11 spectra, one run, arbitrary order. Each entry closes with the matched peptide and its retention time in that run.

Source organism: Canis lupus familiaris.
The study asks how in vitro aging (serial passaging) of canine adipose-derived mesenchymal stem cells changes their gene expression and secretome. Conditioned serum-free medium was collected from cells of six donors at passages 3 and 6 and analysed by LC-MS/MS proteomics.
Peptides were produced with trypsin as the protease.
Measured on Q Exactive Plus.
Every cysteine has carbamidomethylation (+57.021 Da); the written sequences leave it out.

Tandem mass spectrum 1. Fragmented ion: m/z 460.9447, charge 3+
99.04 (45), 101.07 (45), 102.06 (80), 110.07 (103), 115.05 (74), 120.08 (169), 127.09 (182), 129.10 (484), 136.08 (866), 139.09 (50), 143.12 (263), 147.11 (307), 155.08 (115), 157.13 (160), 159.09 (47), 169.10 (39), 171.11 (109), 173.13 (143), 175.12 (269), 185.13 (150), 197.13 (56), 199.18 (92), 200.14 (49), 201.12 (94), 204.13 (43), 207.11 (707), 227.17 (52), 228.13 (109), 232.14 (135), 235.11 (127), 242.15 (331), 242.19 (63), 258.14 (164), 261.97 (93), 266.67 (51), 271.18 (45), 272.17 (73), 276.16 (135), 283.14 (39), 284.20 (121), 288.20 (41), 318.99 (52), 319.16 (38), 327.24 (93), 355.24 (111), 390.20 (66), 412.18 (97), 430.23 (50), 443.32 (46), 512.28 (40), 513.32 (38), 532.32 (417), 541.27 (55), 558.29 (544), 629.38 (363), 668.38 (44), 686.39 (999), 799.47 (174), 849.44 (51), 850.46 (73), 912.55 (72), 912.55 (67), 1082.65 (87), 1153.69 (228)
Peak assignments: y1 +K at 147.11, y2 +E at 276.16, y3 +N at 390.20, y5 +PA at 558.29, y7 +LK at 799.47, y8 +L at 912.55, y9^2 +L at 513.32, y10 +G at 1082.65, y11 +A at 1153.69, b2 +GG at 115.05, b3 +I at 228.13, y1-18 at 129.10, y2-18 at 258.14, y5-17 at 541.27, y6-18 at 668.38, a3 at 200.14, int. GIA at 242.15, int. PAN at 283.14, int. GLL at 284.20, int. IAGL at 355.24, int. PANE at 412.18, Imm-E at 102.06
Interpretation: GGIAGLLLKPANEK
Match probability: 99%
Recorded at 40.7 min

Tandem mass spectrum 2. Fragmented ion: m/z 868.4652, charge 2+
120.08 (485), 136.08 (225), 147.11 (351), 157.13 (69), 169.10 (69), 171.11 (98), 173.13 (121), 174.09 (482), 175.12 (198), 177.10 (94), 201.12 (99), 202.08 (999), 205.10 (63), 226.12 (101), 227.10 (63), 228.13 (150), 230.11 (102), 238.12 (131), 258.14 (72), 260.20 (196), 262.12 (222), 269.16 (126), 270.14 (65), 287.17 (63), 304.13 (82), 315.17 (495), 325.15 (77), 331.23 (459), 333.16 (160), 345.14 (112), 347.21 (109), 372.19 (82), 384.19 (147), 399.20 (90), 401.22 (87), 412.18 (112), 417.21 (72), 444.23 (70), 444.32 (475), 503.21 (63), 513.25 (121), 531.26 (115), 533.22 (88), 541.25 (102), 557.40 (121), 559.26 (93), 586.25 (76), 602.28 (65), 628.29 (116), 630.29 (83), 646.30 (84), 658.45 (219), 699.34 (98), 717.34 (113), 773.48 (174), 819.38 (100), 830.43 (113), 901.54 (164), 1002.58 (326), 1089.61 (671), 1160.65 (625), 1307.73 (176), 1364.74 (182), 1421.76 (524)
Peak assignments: y1 +K at 147.11, y2 +L at 260.20, y3 +A at 331.23, y4 +I at 444.32, y5 +I at 557.40, y6 +T at 658.45, y7 +D at 773.48, y8 +Q at 901.54, y9 +T at 1002.58, y10 +S at 1089.61, y11 +A at 1160.65, y12 +F at 1307.73, y13 +G at 1364.74, y14 +G at 1421.76, b2 +NS at 202.08, b3 +L at 315.17, b4 +G at 372.19, b5-17 at 412.18, b6-17 at 559.26, b7-17 at 630.29, a2 at 174.09, a3 at 287.17, int. LG at 171.11, int. SL-28 at 173.13, int. GF-28 at 177.10, int. SL at 201.12, int. GF at 205.10, int. LGG at 228.13, int. TQ at 230.11, int. SLG at 258.14, int. GGF at 262.12, int. GGFA at 333.16, int. TQD at 345.14, Imm-F at 120.08
Interpretation: NSLGGFASTQDTIIALK
Match probability: 99%
Recorded at 49.6 min

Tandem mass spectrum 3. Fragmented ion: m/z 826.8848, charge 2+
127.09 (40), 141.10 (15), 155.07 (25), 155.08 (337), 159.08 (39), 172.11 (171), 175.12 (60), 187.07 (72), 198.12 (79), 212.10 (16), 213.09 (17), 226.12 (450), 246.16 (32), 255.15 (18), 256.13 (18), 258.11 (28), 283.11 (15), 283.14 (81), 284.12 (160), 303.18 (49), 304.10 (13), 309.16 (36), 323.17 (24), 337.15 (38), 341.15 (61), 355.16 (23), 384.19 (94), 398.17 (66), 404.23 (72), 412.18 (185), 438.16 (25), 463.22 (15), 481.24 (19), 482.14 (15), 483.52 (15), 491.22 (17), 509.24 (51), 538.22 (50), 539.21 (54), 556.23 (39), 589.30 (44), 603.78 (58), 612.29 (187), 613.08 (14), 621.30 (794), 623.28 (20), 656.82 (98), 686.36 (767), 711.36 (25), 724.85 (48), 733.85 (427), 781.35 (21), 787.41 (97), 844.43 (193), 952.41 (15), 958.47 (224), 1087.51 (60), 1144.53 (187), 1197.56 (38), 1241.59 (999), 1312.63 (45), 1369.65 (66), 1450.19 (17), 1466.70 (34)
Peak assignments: y1 +R at 175.12, y2 +A at 246.16, y3 +G at 303.18, y4 +T at 404.23, y6 +GQ at 589.30, y7 +P at 686.36, y8 +T at 787.41, y9 +G at 844.43, y10 +N at 958.47, y11 +E at 1087.51, y12 +G at 1144.53, y13 +P at 1241.59, y13^2 at 621.30, y14 +A at 1312.63, y14^2 at 656.82, y15 +G at 1369.65, y16 +P at 1466.70, y16^2 at 733.85, b2 +GE at 187.07, b3 +P at 284.12, b4 +G at 341.15, b5 +A at 412.18, b6 +P at 509.24, y13-18^2 at 612.29, y16-18^2 at 724.85, b6-18 at 491.22, a2 at 159.08, a3 at 256.13, a5 at 384.19, a6 at 481.24, int. PG-28 at 127.09, int. PG at 155.08, int. PGA at 226.12, int. PGQ at 283.14, int. PGAP at 323.17, int. EPGA at 355.16, int. PGEN at 398.17, int. PGENGT at 556.23
Interpretation: GEPGAPGENGTPGQTGAR
Match probability: 99%
Recorded at 17.3 min

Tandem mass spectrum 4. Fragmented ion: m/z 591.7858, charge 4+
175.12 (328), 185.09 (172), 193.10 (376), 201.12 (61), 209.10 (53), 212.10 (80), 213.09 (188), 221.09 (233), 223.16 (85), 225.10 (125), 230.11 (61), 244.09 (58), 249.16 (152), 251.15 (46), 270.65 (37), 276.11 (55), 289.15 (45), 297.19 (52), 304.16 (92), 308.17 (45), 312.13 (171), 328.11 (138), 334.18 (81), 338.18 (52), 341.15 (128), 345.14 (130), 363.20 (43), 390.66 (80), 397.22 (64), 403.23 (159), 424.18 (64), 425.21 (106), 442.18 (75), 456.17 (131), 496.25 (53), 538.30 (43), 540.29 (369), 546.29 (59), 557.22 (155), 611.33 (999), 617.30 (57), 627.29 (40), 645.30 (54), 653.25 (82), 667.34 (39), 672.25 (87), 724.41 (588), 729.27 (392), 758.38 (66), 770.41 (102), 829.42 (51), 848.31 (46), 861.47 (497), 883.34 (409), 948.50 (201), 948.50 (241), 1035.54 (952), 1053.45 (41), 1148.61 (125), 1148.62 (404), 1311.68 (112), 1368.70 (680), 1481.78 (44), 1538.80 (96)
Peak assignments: y1 +R at 175.12, y2 +E at 304.16, y3 +V at 403.23, y4 +H at 540.29, y4^2 at 270.65, y5 +A at 611.33, y6 +I at 724.41, y7 +H at 861.47, y8 +S at 948.50, y9 +S at 1035.54, y10 +L at 1148.62, y11 +Y at 1311.68, y12 +G at 1368.70, y13 +L at 1481.78, y14 +G at 1538.80, b2 +DP at 213.09, b3 +D at 328.11, b4 +Q at 456.17, b5 +T at 557.22, b6 +D at 672.25, b7 +G at 729.27, b9 +PG at 883.34, b11 +LG at 1053.45, a2 at 185.09, int. GY-28 at 193.10, int. LS at 201.12, int. AH at 209.10, int. GPG at 212.10, int. GY at 221.09, int. HI-28 at 223.16, int. SH at 225.10, int. QT at 230.11, int. DQ at 244.09, int. HI at 251.15, int. AHV at 308.17, int. SSH at 312.13, int. LGY at 334.18, int. SHI at 338.18, int. PDQ at 341.15, int. DQT at 345.14, int. LSSH at 425.21
Interpretation: DPDQTDGPGLGYLSSHIAHVER
Match probability: 90%
Not ruled out: PDDQTDGPGLGYLSSHIAHVER [10%]
These differ by one swap of neighbours.
Recorded at 42.9 min

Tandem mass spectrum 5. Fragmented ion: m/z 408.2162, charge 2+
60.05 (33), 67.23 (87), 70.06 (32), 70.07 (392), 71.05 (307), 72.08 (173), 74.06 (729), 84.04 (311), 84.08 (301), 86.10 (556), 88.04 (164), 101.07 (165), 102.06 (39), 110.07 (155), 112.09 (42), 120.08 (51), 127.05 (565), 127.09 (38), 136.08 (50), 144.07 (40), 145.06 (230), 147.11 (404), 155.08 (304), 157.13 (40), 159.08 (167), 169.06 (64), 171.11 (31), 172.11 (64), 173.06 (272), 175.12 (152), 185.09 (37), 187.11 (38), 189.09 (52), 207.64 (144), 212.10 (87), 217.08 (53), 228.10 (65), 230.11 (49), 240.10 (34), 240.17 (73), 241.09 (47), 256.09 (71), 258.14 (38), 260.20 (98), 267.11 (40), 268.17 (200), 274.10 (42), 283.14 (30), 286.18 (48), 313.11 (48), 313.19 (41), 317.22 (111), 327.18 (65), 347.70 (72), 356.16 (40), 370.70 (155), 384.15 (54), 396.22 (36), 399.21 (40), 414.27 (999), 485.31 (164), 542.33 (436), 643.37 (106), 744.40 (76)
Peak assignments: y1 +K at 147.11, y2 +L at 260.20, y3 +G at 317.22, y4 +P at 414.27, y4^2 at 207.64, y5 +A at 485.31, y6 +G at 542.33, y7 +T at 643.37, b2 +GD at 173.06, b3 +T at 274.10, y7-18^2 at 313.19, y8-18^2 at 370.70, b3-18 at 256.09, b4-18 at 313.11, b5-18 at 384.15, a2 at 145.06, p-18^2 at 399.21, int. PG-28 at 127.09, int. PG at 155.08, int. TG at 159.08, int. GL at 171.11, int. DT-28 at 189.09, int. TGA-18 at 212.10, int. DT at 217.08, int. TGA at 230.11, int. PGL at 268.17, int. GAPG at 283.14, Imm-P at 70.07, Imm-T at 74.06, Imm-K-17 at 84.08, Imm-L/I at 86.10, Imm-D at 88.04
Interpretation: GDTGAPGLK
Match probability: 99%
Recorded at 16.6 min

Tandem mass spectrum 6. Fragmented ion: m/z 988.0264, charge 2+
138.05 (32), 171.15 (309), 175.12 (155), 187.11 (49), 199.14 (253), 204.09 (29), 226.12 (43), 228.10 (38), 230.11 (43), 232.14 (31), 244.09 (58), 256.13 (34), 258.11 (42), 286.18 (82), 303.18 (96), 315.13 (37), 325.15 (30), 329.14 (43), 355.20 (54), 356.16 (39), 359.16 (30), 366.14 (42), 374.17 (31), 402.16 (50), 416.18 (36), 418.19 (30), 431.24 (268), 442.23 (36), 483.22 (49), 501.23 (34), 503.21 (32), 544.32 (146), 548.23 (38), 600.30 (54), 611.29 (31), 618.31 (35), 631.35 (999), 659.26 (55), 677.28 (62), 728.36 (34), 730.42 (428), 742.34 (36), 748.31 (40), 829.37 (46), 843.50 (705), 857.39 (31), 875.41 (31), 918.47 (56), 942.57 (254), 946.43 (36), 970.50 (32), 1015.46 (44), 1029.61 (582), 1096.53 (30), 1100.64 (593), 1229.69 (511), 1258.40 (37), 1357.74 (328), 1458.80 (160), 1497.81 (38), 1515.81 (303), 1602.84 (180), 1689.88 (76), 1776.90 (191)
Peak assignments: y1 +R at 175.12, y2 +Q at 303.18, y3 +Q at 431.24, y4 +I at 544.32, y5 +S at 631.35, y6 +V at 730.42, y7 +L at 843.50, y8 +V at 942.57, y9 +S at 1029.61, y10 +A at 1100.64, y11 +E at 1229.69, y12 +Q at 1357.74, y13 +T at 1458.80, y14 +G at 1515.81, y15 +S at 1602.84, y16 +S at 1689.88, y17 +S at 1776.90, b2 +VV at 199.14, b3 +S at 286.18, b7 at 618.31, b9 +QE at 875.41, y14-18 at 1497.81, b4-18 at 355.20, b5-18 at 442.23, b7-18 at 600.30, b8-18 at 728.36, b9-18 at 857.39, b11-18 at 1015.46, a2 at 171.15, int. VS at 187.11, int. TQ at 230.11, int. QE at 258.11, int. QEA at 329.14, int. TQE at 359.16, int. SGTQ at 374.17, int. GTQE at 416.18
Interpretation: VVSSSGTQEASVLVSIQQR
Match probability: 99%
Recorded at 41.2 min

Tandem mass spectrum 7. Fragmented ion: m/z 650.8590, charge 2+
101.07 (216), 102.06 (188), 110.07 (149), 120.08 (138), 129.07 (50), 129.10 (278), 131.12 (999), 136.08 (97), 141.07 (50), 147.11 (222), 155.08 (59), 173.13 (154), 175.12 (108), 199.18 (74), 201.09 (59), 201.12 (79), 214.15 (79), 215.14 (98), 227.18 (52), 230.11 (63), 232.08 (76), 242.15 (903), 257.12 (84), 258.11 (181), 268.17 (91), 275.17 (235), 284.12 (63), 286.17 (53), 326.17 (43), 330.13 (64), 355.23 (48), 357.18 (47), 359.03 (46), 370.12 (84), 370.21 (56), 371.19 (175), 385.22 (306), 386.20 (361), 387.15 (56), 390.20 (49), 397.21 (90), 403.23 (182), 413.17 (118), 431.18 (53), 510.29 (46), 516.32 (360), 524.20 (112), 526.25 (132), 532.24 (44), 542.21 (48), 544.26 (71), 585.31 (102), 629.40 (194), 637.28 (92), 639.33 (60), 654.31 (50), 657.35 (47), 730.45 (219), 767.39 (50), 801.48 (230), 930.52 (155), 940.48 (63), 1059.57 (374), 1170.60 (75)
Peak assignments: y1 +K at 147.11, y2 +Q at 275.17, y3 +Q at 403.23, y4 +L at 516.32, y5 +L at 629.40, y6 +T at 730.45, y7 +A at 801.48, y8 +E at 930.52, y9 +E at 1059.57, b2 +LQ at 242.15, b3 +E at 371.19, y1-18 at 129.10, y3-18 at 385.22, y3-17 at 386.20, y10-17 at 1170.60, y10-18^2 at 585.31, b6-18 at 654.31, b7-18 at 767.39, a2 at 214.15, int. LL-28 at 199.18, int. EA at 201.09, int. TL at 215.14, int. LL at 227.18, int. QE-28 at 230.11, int. QQ at 257.12, int. QE at 258.11, int. ATL-18 at 268.17, int. ATL at 286.17, int. EEA at 330.13, int. LLQ at 355.23, int. QEE at 387.15, int. EEAT at 431.18, Imm-Q at 101.07, Imm-E at 102.06
Interpretation: LQEEATLLQQK
Match probability: 99%
Recorded at 31.7 min

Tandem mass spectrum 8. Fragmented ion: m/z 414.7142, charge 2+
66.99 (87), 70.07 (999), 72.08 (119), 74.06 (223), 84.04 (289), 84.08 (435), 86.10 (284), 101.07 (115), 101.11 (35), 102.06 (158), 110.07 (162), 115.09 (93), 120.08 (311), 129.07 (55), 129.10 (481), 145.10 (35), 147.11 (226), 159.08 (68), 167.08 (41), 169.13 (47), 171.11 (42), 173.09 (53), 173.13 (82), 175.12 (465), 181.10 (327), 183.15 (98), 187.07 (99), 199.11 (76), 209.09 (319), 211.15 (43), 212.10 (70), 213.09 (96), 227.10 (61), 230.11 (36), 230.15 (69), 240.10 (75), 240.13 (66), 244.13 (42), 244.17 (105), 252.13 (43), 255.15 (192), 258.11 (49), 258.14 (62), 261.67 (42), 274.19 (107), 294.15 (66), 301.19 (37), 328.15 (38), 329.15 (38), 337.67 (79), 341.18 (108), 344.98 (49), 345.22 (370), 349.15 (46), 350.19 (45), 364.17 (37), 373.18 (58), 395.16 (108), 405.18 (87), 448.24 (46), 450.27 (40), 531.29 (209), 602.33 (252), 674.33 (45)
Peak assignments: y1 +R at 175.12, y2 +V at 274.19, y3 +A at 345.22, y5 +DA at 531.29, y6 +A at 602.33, y7^2 +P at 350.19, b2 +EP at 227.10, b2-18 at 209.09, b4-18 at 395.16, a1 at 102.06, a2 at 199.11, int. ADA at 258.11, int. ADAA at 329.15, Imm-P at 70.07, Imm-V at 72.08, Imm-E-18 at 84.04
Interpretation: EPADAAVR
Match probability: 98%
Recorded at 15.2 min

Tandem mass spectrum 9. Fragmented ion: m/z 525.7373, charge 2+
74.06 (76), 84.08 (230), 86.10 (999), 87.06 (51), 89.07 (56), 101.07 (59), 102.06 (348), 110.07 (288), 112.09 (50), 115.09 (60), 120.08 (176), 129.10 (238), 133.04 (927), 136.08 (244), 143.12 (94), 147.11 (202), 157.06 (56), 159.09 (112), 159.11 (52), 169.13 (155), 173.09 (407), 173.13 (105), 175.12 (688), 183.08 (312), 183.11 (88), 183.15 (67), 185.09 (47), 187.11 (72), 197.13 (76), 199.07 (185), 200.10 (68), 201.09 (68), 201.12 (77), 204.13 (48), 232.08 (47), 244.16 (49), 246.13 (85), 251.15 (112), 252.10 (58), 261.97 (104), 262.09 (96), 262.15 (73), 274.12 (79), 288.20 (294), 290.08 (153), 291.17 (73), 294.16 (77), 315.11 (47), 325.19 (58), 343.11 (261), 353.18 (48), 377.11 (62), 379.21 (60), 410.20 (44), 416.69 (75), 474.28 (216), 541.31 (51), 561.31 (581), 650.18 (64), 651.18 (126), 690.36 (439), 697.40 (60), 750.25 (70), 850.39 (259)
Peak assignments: y1 +R at 175.12, y2 +L at 288.20, y3 +W at 474.28, y4 +S at 561.31, y5 +E at 690.36, y6 +C at 850.39, b2 +EA at 201.09, y6-18^2 at 416.69, b2-18 at 183.08, b3-18 at 343.11, a1 at 102.06, a2 at 173.09, int. AC at 232.08, int. CE-28 at 262.09, int. SW at 274.12, int. CE at 290.08, int. CES at 377.11, Imm-L/I at 86.10, Imm-R-17 at 112.09, Imm-C(cam) at 133.04, Imm-W at 159.09
Interpretation: EACESWLR
Match probability: 99%
Recorded at 32.9 min

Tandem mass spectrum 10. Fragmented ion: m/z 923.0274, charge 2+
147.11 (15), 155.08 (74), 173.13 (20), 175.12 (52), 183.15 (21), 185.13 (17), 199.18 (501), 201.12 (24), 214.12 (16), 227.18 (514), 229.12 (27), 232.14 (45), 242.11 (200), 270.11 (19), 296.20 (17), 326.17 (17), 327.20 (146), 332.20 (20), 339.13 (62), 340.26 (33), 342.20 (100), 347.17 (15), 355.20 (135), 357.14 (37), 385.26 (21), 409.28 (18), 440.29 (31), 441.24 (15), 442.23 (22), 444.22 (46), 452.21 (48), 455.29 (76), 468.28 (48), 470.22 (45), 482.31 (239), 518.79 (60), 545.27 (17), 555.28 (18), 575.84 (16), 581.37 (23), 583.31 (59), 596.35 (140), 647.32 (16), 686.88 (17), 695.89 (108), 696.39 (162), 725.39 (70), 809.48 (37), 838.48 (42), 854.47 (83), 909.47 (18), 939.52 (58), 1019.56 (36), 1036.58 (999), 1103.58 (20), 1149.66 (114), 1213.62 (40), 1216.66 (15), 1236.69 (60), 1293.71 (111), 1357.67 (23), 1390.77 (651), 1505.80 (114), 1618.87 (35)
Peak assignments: y1 +R at 175.12, y3 +PI at 385.26, y4 +P at 482.31, y5 +N at 596.35, y6 +E at 725.39, y7 +L at 838.48, y8 +T at 939.52, y9 +P at 1036.58, y9^2 at 518.79, y10 +L at 1149.66, y11 +S at 1236.69, y12 +G at 1293.71, y13 +P at 1390.77, y13^2 at 695.89, y14 +D at 1505.80, y15 +L at 1618.87, b2 +IL at 227.18, b3 +L at 340.26, b4 +D at 455.29, b7 +PGS at 696.39, b8 +L at 809.48, y13-18^2 at 686.88, a2 at 199.18, int. PG at 155.08, int. SL-28 at 173.13, int. SL at 201.12, int. LD at 229.12, int. PGS at 242.11, int. DPG at 270.11, int. LDP at 326.17, int. LLD at 342.20, int. PGSL at 355.20, int. DPGS at 357.14, int. PTLE at 441.24, int. PTLEN at 555.28
Interpretation: ILLDPGSLPTLENPPIR
Match probability: 99%
Recorded at 51.6 min

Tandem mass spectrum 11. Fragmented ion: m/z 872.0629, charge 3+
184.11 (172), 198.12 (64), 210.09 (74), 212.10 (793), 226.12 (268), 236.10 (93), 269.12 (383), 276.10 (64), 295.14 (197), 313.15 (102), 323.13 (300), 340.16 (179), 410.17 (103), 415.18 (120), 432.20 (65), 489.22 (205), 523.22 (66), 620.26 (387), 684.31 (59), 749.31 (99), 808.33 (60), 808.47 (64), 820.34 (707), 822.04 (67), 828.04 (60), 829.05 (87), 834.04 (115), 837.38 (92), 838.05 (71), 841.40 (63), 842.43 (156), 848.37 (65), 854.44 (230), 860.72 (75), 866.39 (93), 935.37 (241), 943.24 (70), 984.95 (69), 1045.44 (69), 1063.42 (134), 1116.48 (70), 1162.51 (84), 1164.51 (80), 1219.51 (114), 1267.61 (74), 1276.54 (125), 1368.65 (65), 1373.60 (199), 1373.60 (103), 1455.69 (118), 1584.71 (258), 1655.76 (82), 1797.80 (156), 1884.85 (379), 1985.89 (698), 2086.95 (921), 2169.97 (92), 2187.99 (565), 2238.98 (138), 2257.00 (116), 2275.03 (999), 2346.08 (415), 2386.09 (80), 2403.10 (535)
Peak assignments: y3 +PCR at 432.20, y4 +G at 489.22, y5 +M at 620.26, y6 +E at 749.31, y7 +A at 820.34, y8 +D at 935.37, y9 +Q at 1063.42, y10 +V at 1162.51, y11 +G at 1219.51, y12 +G at 1276.54, y13 +P at 1373.60, y15 +PN at 1584.71, y17 +GR at 1797.80, y18 +S at 1884.85, y19 +T at 1985.89, y20 +T at 2086.95, y21 +T at 2187.99, y22 +S at 2275.03, y23 +A at 2346.08, y24 +G at 2403.10, y25^3 +P at 834.04, b2 +NP at 212.10, b3 +G at 269.12, b4 +A at 340.16, y3-17 at 415.18, y9-18^2 at 523.22, y21-18 at 2169.97, y22-18 at 2257.00, y23-18^2 at 1164.51, y24-17 at 2386.09, b4-17 at 323.13, b5-17 at 410.17, a2 at 184.11, p-17^3 at 866.39, int. PGA at 226.12, int. PGAS at 313.15
Interpretation: NPGASTTTSGRPNPGGVQDAEMGPCR
Match probability: 99%
Recorded at 24.5 min